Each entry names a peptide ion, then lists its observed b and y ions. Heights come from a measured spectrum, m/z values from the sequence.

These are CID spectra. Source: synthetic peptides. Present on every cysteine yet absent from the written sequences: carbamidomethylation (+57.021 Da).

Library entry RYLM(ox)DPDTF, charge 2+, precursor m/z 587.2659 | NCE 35
mz:166.09 ab:3 y1
mz:267.13 ab:16 y2
mz:320.17 ab:2 b2
mz:433.26 ab:8 b3
mz:454.20 ab:2 b7++
mz:479.21 ab:21 y4
mz:504.73 ab:100 b8++
mz:580.29 ab:16 b4
mz:594.24 ab:4 y5
mz:695.32 ab:30 b5
mz:741.28 ab:4 y6
mz:792.37 ab:2 b6
mz:854.36 ab:2 y7
mz:907.40 ab:22 b7
mz:1008.45 ab:28 b8

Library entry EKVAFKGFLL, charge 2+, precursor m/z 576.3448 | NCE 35
mz:245.19 ab:11 y2
mz:258.14 ab:11 b2
mz:357.21 ab:34 b3
mz:392.25 ab:1 y3
mz:428.25 ab:14 b4
mz:447.78 ab:7 y8++
mz:449.28 ab:3 y4
mz:454.26 ab:1 b8++
mz:510.80 ab:36 b9++
mz:511.82 ab:33 y9++
mz:703.41 ab:8 b6
mz:724.44 ab:44 y6
mz:760.44 ab:2 b7
mz:795.48 ab:91 y7
mz:894.54 ab:100 y8
mz:907.50 ab:10 b8
mz:1020.59 ab:9 b9

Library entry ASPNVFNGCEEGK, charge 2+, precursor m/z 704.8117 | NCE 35
mz:469.24 ab:7 b5
mz:616.31 ab:3 b6
mz:625.78 ab:100 y11++
mz:669.29 ab:2 y12++
mz:679.27 ab:4 y6
mz:730.35 ab:1 b7
mz:793.31 ab:5 y7
mz:940.38 ab:20 y8
mz:1039.45 ab:2 y9
mz:1205.49 ab:2 b11
mz:1250.55 ab:2 y11

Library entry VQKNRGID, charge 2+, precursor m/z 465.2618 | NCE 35
mz:134.04 ab:1 y1
mz:228.13 ab:47 b2
mz:247.13 ab:2 y2
mz:342.20 ab:3 b6++
mz:351.70 ab:21 y6++
mz:398.74 ab:61 b7++
mz:415.73 ab:23 y7++
mz:460.25 ab:2 y4
mz:574.29 ab:49 y5
mz:626.37 ab:3 b5
mz:683.39 ab:2 b6
mz:702.39 ab:100 y6
mz:796.48 ab:1 b7
mz:830.45 ab:1 y7

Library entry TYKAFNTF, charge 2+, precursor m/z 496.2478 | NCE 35
mz:166.09 ab:29 y1
mz:265.12 ab:39 b2
mz:267.13 ab:24 y2
mz:363.18 ab:15 b6++
mz:364.19 ab:4 y6++
mz:381.18 ab:19 y3
mz:393.21 ab:13 b3
mz:413.71 ab:31 b7++
mz:464.25 ab:18 b4
mz:528.25 ab:6 y4
mz:599.28 ab:19 y5
mz:611.32 ab:38 b5
mz:725.36 ab:27 b6
mz:727.38 ab:100 y6
mz:826.41 ab:67 b7
mz:890.44 ab:2 y7

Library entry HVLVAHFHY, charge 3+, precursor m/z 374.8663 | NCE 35
mz:119.07 ab:5 b2++
mz:182.08 ab:38 y1
mz:237.13 ab:29 b2
mz:302.14 ab:40 y4++
mz:319.14 ab:6 y2
mz:329.20 ab:22 b6++
mz:337.66 ab:14 y5++
mz:350.22 ab:12 b3
mz:387.19 ab:7 y6++
mz:402.73 ab:8 b7++
mz:443.73 ab:36 y7++
mz:449.29 ab:28 b4
mz:466.21 ab:26 y3
mz:471.26 ab:100 b8++
mz:493.27 ab:26 y8++
mz:520.32 ab:31 b5
mz:603.27 ab:17 y4
mz:657.38 ab:4 b6
mz:674.30 ab:10 y5
mz:773.37 ab:5 y6
mz:804.45 ab:16 b7

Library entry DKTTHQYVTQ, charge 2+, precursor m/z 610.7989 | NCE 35
mz:248.12 ab:26 y2
mz:347.19 ab:4 y3
mz:356.17 ab:100 b6++
mz:446.22 ab:2 b4
mz:487.24 ab:4 b8++
mz:489.24 ab:6 y8++
mz:510.26 ab:11 y4
mz:537.76 ab:23 b9++
mz:553.29 ab:11 y9++
mz:583.28 ab:15 b5
mz:638.31 ab:6 y5
mz:711.34 ab:17 b6
mz:775.37 ab:6 y6
mz:874.41 ab:11 b7
mz:876.42 ab:4 y7
mz:973.47 ab:66 b8
mz:977.47 ab:11 y8
mz:1074.52 ab:30 b9

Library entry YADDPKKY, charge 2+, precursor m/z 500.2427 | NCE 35
mz:182.08 ab:24 y1
mz:235.11 ab:20 b2
mz:268.17 ab:4 y4++
mz:310.18 ab:14 y2
mz:325.68 ab:2 y5++
mz:345.66 ab:4 b6++
mz:350.13 ab:11 b3
mz:383.19 ab:9 y6++
mz:409.71 ab:100 b7++
mz:418.71 ab:99 y7++
mz:438.27 ab:2 y3
mz:465.16 ab:34 b4
mz:535.32 ab:45 y4
mz:562.21 ab:2 b5
mz:650.35 ab:10 y5
mz:690.31 ab:6 b6
mz:765.38 ab:30 y6
mz:818.40 ab:24 b7
mz:836.41 ab:21 y7

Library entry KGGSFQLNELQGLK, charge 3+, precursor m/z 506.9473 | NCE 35
mz:147.11 ab:3 y1
mz:260.20 ab:2 y2
mz:279.68 ab:2 y5++
mz:303.16 ab:19 b6++
mz:317.22 ab:20 y3
mz:330.18 ab:1 b4
mz:344.21 ab:1 y6++
mz:359.70 ab:12 b7++
mz:401.23 ab:16 y7++
mz:416.72 ab:13 b8++
mz:445.28 ab:22 y4
mz:457.77 ab:14 y8++
mz:477.25 ab:12 b5
mz:481.24 ab:37 b9++
mz:521.80 ab:2 y9++
mz:537.78 ab:12 b10++
mz:558.36 ab:28 y5
mz:601.81 ab:20 b11++
mz:605.30 ab:39 b6
mz:630.32 ab:4 b12++
mz:686.86 ab:79 b13++
mz:687.40 ab:100 y6
mz:695.87 ab:2 y13++
mz:718.39 ab:14 b7
mz:801.45 ab:28 y7
mz:832.43 ab:3 b8
mz:914.53 ab:7 y8
mz:961.47 ab:3 b9
mz:1074.56 ab:2 b10

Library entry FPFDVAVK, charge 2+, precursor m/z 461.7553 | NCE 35
mz:147.11 ab:1 y1
mz:245.13 ab:10 b2
mz:246.18 ab:2 y2
mz:317.22 ab:1 y3
mz:339.69 ab:4 y6++
mz:388.22 ab:100 y7++
mz:392.20 ab:2 b3
mz:416.29 ab:11 y4
mz:507.22 ab:3 b4
mz:531.31 ab:6 y5
mz:677.33 ab:2 b6
mz:678.38 ab:37 y6
mz:775.43 ab:13 y7
mz:776.40 ab:8 b7

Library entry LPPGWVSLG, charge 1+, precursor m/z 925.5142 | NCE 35
mz:551.30 ab:12 b5
mz:650.37 ab:53 b6
mz:715.38 ab:28 y7
mz:737.40 ab:19 b7
mz:812.43 ab:39 y8
mz:850.48 ab:100 b8

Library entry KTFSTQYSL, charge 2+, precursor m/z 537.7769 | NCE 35
mz:219.13 ab:37 y2
mz:230.15 ab:7 b2
mz:377.22 ab:14 b3
mz:382.20 ab:31 y3
mz:428.71 ab:4 b7++
mz:464.25 ab:20 b4
mz:472.23 ab:74 b8++
mz:510.26 ab:35 y4
mz:565.30 ab:30 b5
mz:611.30 ab:13 y5
mz:693.36 ab:52 b6
mz:698.34 ab:17 y6
mz:845.40 ab:17 y7
mz:856.42 ab:100 b7
mz:943.45 ab:80 b8
mz:946.45 ab:3 y8